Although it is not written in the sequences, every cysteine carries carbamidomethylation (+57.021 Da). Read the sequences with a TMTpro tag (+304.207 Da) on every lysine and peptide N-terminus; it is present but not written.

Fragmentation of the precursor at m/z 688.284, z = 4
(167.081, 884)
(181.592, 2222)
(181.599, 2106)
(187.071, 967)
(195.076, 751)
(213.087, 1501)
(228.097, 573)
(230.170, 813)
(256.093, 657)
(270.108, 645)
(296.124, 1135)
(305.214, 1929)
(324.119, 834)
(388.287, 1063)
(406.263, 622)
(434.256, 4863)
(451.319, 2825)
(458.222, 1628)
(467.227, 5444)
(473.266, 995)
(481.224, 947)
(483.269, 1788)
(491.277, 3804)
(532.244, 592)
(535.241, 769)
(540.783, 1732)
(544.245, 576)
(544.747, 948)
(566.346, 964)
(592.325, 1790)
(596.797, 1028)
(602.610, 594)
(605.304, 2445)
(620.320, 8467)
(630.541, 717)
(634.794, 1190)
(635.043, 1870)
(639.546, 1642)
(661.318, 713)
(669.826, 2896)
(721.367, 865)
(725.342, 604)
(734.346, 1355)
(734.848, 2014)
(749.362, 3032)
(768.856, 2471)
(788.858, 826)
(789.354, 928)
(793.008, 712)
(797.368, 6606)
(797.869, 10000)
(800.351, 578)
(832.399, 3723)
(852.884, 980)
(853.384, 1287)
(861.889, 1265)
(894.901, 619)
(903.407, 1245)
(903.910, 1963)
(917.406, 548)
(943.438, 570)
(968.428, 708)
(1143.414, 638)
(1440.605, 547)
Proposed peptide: EGEET[+79.9663]EGS[+79.9663]EEEDRENDK
Match confidence: 99%
Mods: phosphorylation on T5 and phosphorylation on S8 | Formula: C91[13C]14H168N24[15N]4O53P2 | Matched intensity: 61% | Protein's organism: Mus musculus | Measured neutral mass: 2749.107 Da | Stretches of unproven order: T5-S8, R13-N15
Ions assigned: 187.07 int GE, 305.21 intact tag, 406.26 a1, 434.26 b1, 451.32 y1, 473.27 b2-H2O, 483.27 y5²⁺, 491.28 b2, 540.78 y6²⁺, 566.35 y2, 592.33 a3, 605.30 y7²⁺, 620.32 b3, 661.32 y8-NH3²⁺, 669.83 y8²⁺, 721.37 a4, 725.34 y9-H2O²⁺, 734.35 y9²⁺, 734.85 y9²⁺ M+1, 749.36 b4, 768.86 y10-H3PO4²⁺, 797.37 y11-H3PO4²⁺, 797.87 y11-H3PO4²⁺ M+1, 832.40 b5-H3PO4, 861.89 y12-H3PO4²⁺

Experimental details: Taxonomy: Mus musculus. Protease used: trypsin. The technique used to fragment the peptides was HCD.